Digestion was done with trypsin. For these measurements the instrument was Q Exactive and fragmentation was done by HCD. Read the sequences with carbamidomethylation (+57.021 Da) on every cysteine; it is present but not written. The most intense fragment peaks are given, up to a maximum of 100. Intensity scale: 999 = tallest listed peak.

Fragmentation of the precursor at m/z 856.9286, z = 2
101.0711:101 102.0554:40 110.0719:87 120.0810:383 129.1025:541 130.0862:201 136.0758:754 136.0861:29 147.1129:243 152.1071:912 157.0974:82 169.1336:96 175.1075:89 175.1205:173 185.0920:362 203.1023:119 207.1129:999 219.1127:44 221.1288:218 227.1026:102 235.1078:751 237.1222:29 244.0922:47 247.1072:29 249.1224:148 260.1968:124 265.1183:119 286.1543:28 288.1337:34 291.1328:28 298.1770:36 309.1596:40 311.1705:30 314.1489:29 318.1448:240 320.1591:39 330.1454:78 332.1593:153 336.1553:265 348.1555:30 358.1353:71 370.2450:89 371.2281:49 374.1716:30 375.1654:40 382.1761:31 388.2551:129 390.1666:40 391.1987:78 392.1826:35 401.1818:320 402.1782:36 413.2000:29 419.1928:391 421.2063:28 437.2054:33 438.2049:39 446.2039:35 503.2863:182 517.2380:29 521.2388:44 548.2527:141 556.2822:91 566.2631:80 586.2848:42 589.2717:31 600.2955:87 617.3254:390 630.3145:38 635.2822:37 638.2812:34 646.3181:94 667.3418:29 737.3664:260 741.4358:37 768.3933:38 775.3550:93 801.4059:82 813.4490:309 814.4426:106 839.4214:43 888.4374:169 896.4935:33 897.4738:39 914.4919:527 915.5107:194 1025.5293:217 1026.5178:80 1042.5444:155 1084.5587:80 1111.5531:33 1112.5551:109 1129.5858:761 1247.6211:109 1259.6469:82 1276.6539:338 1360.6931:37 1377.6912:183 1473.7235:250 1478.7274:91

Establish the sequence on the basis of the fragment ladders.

Precursor (2+) at m/z 856.9286: neutral mass 1711.843 Da.

The y ladder begins at 19.018 (water plus a proton) and is read from the C-terminus:
y1 147.1129: +128.0951 = K
y2 260.1968: +113.0839 = L/I
y3 388.2551: +128.0583 = Q
y4 503.2863: +115.0312 = D
y5 617.3254: +114.0391 = N
y(n) 813.4490: +196.1236 = a gap (could be P + V, in either order)
y(n) 914.4919: +101.0429 = T
y(n) 1042.5444: +128.0525 = Q
y(n) 1129.5858: +87.0414 = S
y(n) 1276.6539: +147.0681 = F
y(n) 1377.6912: +101.0373 = T
Beyond the last y ion, up to the whole peptide (MH+): 335.16 = a stretch that the mass alone does not identify

The b-ion series, read from the N-terminus, with a start of 1.007 (one proton):
b2 235.1078: +234.1005 = a gap (could be A + Y, or F + S, or H + P, in either order)
b3 336.1553: +101.0475 = T
b4 437.2054: +101.0501 = T

Result: (234.1005 Da)TTFSQT(196.1236 Da)NDQLK, incomplete where a mass is shown. Any L could be I.

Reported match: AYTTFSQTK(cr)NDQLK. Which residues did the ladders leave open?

The gap of 234.1005 is AY, calculated 234.100.
The gap of 196.1236 is K(cr), calculated 196.121.
Peptide mass: 1711.842 Da (calculated).

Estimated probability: 0.99
Peak labels: 207.1129 is a2; 1129.5858 is y9; 136.0758 is immonium Y; 235.1078 is b2; 129.1025 is y1-H2O; 914.4919 is y7; 419.1928 is b4-H2O; 617.3254 is y5; 120.0810 is immonium F; 185.0920 is internal-TT-H2O; 1276.6539 is y10; 813.4490 is y6; 336.1553 is b3; 147.1129 is y1; 318.1448 is b3-H2O; 221.1288 is internal-TF-CO; 1025.5293 is y8-NH3; 130.0862 is y1-NH3; 1377.6912 is y11; 503.2863 is y4; 1042.5444 is y8; 249.1224 is internal-TF; 388.2551 is y3; 260.1968 is y2; 265.1183 is internal-YT; 203.1023 is internal-TT; 1112.5551 is y9-NH3; 101.0711 is immonium Q; 775.3550 is b13-NH3(2+); 175.1075 is internal-TT-CO; 370.2450 is y3-H2O; 600.2955 is y5-NH3; 566.2631 is b5-H2O; 358.1353 is internal-NDQ; 371.2281 is y3-NH3; 244.0922 is internal-DQ; 897.4738 is y7-NH3; 630.3145 is y10-NH3(2+); 298.1770 is internal-TK(cr); 437.2054 is b4; 311.1705 is internal-K(cr)N; 247.1072 is internal-YT-H2O; 237.1222 is internal-YT-CO